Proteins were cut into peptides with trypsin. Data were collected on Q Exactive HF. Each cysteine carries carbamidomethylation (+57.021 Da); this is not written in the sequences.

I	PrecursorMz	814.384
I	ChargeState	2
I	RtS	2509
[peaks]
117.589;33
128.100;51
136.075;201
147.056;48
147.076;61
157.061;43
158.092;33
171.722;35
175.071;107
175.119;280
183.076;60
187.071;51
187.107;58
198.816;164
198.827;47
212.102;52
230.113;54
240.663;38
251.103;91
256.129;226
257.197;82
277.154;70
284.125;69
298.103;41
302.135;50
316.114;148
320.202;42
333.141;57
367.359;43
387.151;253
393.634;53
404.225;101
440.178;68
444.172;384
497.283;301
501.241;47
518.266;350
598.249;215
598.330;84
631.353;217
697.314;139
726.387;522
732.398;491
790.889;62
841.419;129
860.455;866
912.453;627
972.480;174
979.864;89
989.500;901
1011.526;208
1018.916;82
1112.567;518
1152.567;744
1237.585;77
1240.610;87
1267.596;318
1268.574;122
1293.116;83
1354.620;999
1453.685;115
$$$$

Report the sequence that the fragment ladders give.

The 2+ precursor at m/z 814.384 corresponds to a neutral mass of 1626.753 Da.

Starting from water plus a proton (19.018), the y series reads from the C-terminus:
y1 175.119: +156.101 = R
y3 404.225: +229.106 = a mass that would fit Q + T
y4 518.266: +114.041 = N
y5 631.353: +113.087 = L/I
y6 732.398: +101.045 = T
y7 860.455: +128.057 = Q
y8 989.500: +129.045 = E
y9 1152.567: +163.067 = Y
y10 1267.596: +115.029 = D
y11 1354.620: +87.024 = S
y12 1453.685: +99.065 = V
From the last y ion to the whole peptide (MH+): 174.08 = a mass that would fit S + S

Putting the steps together: <174.08>VSDYEQTLN<229.106>R. This is not a full sequence. Mass does not tell L from I, so L stands for either.

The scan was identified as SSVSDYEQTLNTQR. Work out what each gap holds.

- SS: calculated 174.064, observed 174.08
- TQ: calculated 229.106, observed 229.106
Whole peptide: calculated 1626.749 Da, measured 1626.753.

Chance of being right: 0.90
Peak labels: 136.075 = immonium Y | 147.076 = a2 | 157.061 = b2-H2O | 158.092 = y1-NH3 | 175.071 = b2 | 175.119 = y1 | 187.107 = internal SV | 212.102 = internal QT-H2O | 230.113 = internal QT | 256.129 = b3-H2O | 284.125 = internal VSD-H2O | 302.135 = internal VSD | 404.225 = y3 | 501.241 = y4-NH3 | 518.266 = y4 | 631.353 = y5 | 732.398 = y6 | 860.455 = y7 | 972.480 = y8-NH3 | 989.500 = y8 | 1152.567 = y9 | 1267.596 = y10 | 1354.620 = y11 | 1453.685 = y12